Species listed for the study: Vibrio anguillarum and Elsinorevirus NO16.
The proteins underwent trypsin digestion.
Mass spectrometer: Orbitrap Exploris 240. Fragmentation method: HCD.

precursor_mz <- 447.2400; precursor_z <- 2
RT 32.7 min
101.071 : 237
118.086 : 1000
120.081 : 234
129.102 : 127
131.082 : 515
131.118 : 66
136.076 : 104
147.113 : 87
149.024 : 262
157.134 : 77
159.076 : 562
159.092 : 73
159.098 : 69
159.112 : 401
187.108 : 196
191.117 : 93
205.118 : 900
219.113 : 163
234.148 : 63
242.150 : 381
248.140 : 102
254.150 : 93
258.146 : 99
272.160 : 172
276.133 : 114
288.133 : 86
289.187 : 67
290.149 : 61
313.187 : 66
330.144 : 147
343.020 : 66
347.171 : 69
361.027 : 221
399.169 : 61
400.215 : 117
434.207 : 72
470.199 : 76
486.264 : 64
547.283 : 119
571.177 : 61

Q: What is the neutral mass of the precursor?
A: It is 892.465 Da, since (m/z − 1.00728) × 2 gives that value.

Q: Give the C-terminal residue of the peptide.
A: Valine, V.

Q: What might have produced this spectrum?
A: SALQFAASV
Confidence in the match: near certain, 99%
Alternative assignments: none

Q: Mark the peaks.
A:
Q immonium: 101.071
y1: 118.086
F immonium: 120.081
a2: 131.082
b2: 159.076
y2-H2O: 187.108
FA-CO internal: 191.117
y2: 205.118
FA internal: 219.113
LQ internal: 242.150
QF-CO internal: 248.140
b3-H2O: 254.150
y3-H2O: 258.146
b3: 272.160
QF internal: 276.133
FAA internal: 290.149
ALQ internal: 313.187
QFA internal: 347.171
b4: 400.215
b5: 547.283

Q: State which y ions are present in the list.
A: y1 and y2.